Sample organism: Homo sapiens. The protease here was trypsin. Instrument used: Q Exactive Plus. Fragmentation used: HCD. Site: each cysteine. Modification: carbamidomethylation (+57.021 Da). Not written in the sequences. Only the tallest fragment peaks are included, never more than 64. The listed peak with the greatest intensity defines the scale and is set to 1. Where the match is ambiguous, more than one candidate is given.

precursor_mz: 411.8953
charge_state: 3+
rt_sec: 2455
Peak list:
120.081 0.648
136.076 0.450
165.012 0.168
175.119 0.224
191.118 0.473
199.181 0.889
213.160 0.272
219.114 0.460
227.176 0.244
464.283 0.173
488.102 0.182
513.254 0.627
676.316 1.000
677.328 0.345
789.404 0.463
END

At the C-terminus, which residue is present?
R (arginine).

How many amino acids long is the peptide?
Peptide length = 11 residues.

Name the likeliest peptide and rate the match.
LLAFLYSGGHR
P(correct): 99%
Not ruled out: none

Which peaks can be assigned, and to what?
imm. F 120.081
imm. Y 136.076
y1 175.119
int. AF-28 191.118
a2 199.181
int. AF 219.114
b2 227.176
y5 513.254
y6 676.316
y7 789.404

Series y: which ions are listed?
y1, y5, y6 and y7.

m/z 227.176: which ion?
The peak at m/z 227.176 is the ion b2, which here means the first 2 residues (LL), charge 1+.

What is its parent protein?
Chromodomain-helicase-DNA-binding protein 1-like (CHD1L, Q86WJ1), residues 355 to 365.

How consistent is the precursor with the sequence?
Since the calculated m/z is 411.8961, the error works out to -2.0 ppm.